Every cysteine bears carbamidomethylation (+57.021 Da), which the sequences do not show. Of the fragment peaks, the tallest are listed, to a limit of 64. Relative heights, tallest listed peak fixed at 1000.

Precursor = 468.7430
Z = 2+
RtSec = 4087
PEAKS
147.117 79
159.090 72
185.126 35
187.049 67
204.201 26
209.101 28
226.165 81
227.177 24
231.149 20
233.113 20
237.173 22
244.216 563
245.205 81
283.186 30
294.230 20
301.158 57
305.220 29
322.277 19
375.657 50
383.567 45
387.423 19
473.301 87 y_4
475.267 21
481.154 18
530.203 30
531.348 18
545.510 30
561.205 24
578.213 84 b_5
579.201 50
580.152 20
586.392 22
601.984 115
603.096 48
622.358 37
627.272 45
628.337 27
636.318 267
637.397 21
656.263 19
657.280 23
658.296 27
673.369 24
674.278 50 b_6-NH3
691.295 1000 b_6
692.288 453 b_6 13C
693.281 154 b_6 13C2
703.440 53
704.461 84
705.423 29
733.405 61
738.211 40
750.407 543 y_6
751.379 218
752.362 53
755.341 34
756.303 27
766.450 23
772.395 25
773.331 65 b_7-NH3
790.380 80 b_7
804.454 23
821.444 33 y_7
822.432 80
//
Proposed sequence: N[Deamidated]ANYNIVK
Estimated probability: 50%
Next best: NAN[Deamidated]YNIVK [50%]
Source protein: Peptide methionine sulfoxide reductase MsrA (msrA, Q6MP12); Residues: 73-80; Organism: Bdellovibrio bacteriovorus; Neutral mass: 935.471 Da

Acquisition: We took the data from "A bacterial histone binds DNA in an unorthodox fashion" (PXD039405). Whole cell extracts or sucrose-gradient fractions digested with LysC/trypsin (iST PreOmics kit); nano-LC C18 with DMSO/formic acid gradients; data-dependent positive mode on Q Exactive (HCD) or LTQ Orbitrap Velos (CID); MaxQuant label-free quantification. The sample: organism: Bdellovibrio bacteriovorus; material: cells; extract: sucrose gradient top fraction (soluble cytosolic proteins); method: LTQ Orbitrap Velos, CID, 120 min stepped gradient. Protease: trypsin. The experiment used CID for fragmentation.